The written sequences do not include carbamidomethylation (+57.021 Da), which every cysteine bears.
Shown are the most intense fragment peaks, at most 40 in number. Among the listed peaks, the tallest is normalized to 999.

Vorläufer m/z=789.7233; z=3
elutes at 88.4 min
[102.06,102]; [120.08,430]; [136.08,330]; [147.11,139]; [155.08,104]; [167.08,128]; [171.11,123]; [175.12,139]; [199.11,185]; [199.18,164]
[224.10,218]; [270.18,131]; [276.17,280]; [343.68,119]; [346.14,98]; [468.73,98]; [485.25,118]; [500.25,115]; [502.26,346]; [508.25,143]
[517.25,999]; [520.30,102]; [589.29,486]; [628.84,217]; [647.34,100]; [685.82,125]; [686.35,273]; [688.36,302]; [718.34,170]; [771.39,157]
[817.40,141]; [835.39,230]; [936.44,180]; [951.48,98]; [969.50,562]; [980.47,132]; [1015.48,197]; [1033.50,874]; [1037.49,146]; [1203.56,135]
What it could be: {"VGIFDADVYGPSLPTM(+15.99)VSPETR": "confident, 99%"}
Modifications: oxidation on M16; Error: +0.7 ppm; Intensity explained: 80%; Bond coverage: 13 of 21; Neutral mass: 2366.148 Da; Residues the ladder does not order: V1-I3, F4-D7, P11-L13, P19-E20
Matched peaks:
[102.06,102] (Imm-E); [120.08,430] (Imm-F); [136.08,330] (Imm-Y); [147.11,139] (none); [155.08,104] (int GP); [167.08,128] (none); [171.11,123] (int GI); [175.12,139] (y1); [199.11,185] (int PT); [199.18,164] (none)
[224.10,218] (none); [270.18,131] (b3); [276.17,280] (y2); [343.68,119] (none); [346.14,98] (int PTM(+15.99)); [468.73,98] (y8^2); [485.25,118] (y9-CH4SO^2); [500.25,115] (none); [502.26,346] (y4); [508.25,143] (y9-H2O^2)
[517.25,999] (y9^2); [520.30,102] (none); [589.29,486] (y5); [628.84,217] (none); [647.34,100] (none); [685.82,125] (none); [686.35,273] (none); [688.36,302] (y6); [718.34,170] (b7); [771.39,157] (y7-CH4SO)
[817.40,141] (b8); [835.39,230] (y7); [936.44,180] (y8); [951.48,98] (none); [969.50,562] (y9-CH4SO); [980.47,132] (b9); [1015.48,197] (y9-H2O); [1033.50,874] (y9); [1037.49,146] (b10); [1203.56,135] (b12-H2O)

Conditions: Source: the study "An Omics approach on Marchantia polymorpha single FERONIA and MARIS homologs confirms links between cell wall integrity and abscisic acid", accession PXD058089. Derived from Marchantia polymorpha. Recorded for this sample: run type: fraction series; material: thallus with rhizoids; pooled conditions: Tak-1, Tak-2, Mpfer-1, Mpmri-1; extract: strong cation exchange fractionation; fraction: SCX fraction 6. The proteins underwent trypsin digestion. Fragment spectra were generated by HCD and measured on Q Exactive Plus.